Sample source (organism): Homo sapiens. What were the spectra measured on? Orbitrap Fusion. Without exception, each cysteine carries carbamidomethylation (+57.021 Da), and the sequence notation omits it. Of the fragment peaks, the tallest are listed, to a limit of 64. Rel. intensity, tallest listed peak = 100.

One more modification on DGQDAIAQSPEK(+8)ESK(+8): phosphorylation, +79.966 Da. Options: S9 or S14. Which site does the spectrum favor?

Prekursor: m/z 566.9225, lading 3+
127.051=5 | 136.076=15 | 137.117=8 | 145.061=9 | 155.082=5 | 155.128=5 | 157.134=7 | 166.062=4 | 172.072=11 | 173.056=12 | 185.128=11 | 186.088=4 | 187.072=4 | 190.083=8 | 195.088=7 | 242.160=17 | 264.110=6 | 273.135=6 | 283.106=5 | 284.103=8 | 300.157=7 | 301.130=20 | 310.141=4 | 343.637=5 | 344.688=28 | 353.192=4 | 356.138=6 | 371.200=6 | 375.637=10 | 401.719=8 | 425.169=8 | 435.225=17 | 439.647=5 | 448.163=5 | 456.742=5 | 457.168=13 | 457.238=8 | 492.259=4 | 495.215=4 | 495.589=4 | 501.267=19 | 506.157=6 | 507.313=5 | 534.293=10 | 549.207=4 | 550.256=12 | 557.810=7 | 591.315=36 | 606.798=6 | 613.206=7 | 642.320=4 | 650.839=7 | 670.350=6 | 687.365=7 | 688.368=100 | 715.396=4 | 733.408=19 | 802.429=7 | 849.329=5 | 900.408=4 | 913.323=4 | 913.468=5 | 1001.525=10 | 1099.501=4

It is S9, and not S14, that fits y2 at 242.160, y3 at 371.200 and y6 at 733.408. The modification sits at S9, so the peptide is DGQDAIAQS(ph)PEK(+8)ESK(+8).

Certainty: 0.99
Marked peaks: y1-H2O at 137.117, a2 at 145.061, y1 at 155.128, b2 at 173.056, y2 at 242.160, b3-H2O at 283.106, DAI internal at 300.157, y3-H2O at 353.192, y3 at 371.200, y7-H3PO4 2+ at 401.719, PEK(+8)E internal at 492.259, y9-H3PO4 2+ at 501.267, y4 at 507.313, y9 2+ at 550.256, y10-H3PO4 2+ at 557.810, y10 2+ at 606.798, y11 2+ at 642.320, y12-H3PO4 2+ at 650.839, y6-H2O at 715.396, y6 at 733.408, y7-H3PO4 at 802.429, y7 at 900.408, y9-H3PO4 at 1001.525, y9 at 1099.501